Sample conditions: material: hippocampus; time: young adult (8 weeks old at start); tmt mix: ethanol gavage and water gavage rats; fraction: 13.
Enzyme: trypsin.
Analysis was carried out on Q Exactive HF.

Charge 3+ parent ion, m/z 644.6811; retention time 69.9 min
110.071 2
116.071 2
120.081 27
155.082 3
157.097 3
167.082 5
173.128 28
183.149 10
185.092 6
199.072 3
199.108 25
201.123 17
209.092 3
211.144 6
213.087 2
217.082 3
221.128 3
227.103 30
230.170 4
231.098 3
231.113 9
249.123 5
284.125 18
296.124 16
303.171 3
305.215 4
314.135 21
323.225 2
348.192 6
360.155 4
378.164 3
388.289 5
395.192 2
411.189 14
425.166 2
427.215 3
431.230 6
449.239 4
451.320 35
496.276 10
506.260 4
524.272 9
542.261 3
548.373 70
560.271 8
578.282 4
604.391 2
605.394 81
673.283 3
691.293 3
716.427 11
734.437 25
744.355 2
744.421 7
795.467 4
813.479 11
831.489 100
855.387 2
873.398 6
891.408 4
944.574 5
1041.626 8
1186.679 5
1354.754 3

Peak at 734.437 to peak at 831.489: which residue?
The gap equals 97.052 and corresponds to proline (P), which has a residue mass of 97.053.

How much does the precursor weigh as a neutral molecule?
The value is 1931.021 Da, the product of (m/z − 1.00728) and 3.

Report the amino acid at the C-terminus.
K, that is, lysine.

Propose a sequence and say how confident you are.
SLFTEPSEPLPEGPK(tmtpro) (very high, 99%)

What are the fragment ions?
imm. F = 120.081, int(GP) = 155.082, int(PS-CO) = 157.097, int(PS-H2O) = 167.082, a2 = 173.128, int(PL-CO) = 183.149, int(PS) = 185.092, int(SE-H2O) = 199.072, int(EP-CO) = 199.108, b2 = 201.123, int(EP-H2O) = 209.092, int(PL) = 211.144, int(TE-H2O) = 213.087, int(SE) = 217.082, int(FT-CO) = 221.128, int(EP) = 227.103, int(TE) = 231.098, int(FT-H2O) = 231.113, int(FT) = 249.123, int(PEG) = 284.125, int(EPS-H2O) = 296.124, tag ion = 305.215, int(EPS) = 314.135, b3 = 348.192, int(FTE-H2O) = 360.155, int(FTE) = 378.164, int(PSEP) = 411.189, b4-H2O = 431.230, b4 = 449.239, y1 = 451.320, int(PSEPL) = 524.272, y2 = 548.373, b5-H2O = 560.271, b5 = 578.282, y3 = 605.394, y4-H2O = 716.427, y4 = 734.437, b7-H2O = 744.355, y5-H2O = 813.479, y5 = 831.489, b8-H2O = 873.398, b8 = 891.408, y6 = 944.574, y7 = 1041.626, y10 = 1354.754